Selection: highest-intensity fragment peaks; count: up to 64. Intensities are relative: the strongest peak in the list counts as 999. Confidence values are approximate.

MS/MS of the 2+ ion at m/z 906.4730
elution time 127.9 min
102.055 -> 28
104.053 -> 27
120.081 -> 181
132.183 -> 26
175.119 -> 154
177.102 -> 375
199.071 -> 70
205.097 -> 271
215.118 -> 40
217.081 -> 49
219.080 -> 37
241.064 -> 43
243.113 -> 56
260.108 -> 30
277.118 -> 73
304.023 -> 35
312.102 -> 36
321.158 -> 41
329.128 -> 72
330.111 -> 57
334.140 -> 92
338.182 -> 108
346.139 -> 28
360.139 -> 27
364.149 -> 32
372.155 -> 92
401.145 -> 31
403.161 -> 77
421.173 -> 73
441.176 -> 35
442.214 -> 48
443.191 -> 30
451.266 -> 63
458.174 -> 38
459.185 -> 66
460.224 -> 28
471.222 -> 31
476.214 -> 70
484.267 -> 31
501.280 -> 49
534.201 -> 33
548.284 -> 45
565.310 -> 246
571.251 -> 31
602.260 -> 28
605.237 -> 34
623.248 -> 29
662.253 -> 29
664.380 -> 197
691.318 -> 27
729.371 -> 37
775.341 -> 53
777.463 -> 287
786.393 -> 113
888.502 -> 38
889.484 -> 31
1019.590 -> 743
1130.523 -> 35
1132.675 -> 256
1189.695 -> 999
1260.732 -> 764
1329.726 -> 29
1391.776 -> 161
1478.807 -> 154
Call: GFESMAGLIELVNLYR
ID confidence: high
Formula: C82H130N20O24S
Calculated monoisotopic mass: 1810.9288 Da
Precursor mass error: +1.5 ppm
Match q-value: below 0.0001
Neutral mass: 1810.931 Da
Order not fixed by the main ion series: G1-F2, I9-E10
Fragment matches: 102.055 immonium E; 104.053 immonium M; 120.081 immonium F; 175.119 y1; 177.102 a2; 199.071 internal-ES-H2O; 205.097 b2; 217.081 internal-ES; 219.080 internal-SM; 260.108 internal-MAG; 277.118 internal-FE; 321.158 y2-NH3; 334.140 b3; 338.182 y2; 346.139 internal-FES-H2O; 364.149 internal-FES; 403.161 b4-H2O; 421.173 b4; 451.266 y3; 534.201 b5-H2O; 548.284 y4-NH3; 565.310 y4; 605.237 b6-H2O; 623.248 b6; 664.380 y5; 775.341 b8-H2O; 777.463 y6; 888.502 y7-H2O; 889.484 y7-NH3; 1019.590 y8; 1132.675 y9; 1189.695 y10; 1260.732 y11; 1391.776 y12; 1478.807 y13

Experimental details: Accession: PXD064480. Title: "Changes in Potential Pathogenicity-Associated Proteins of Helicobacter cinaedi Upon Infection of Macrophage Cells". The sample was sourced from Helicobacter cinaedi CCUG 18818 = ATCC BAA-847. The sample: strain: ATCC BAA-847. The proteins underwent trypsin digestion. The data come from Q Exactive HF.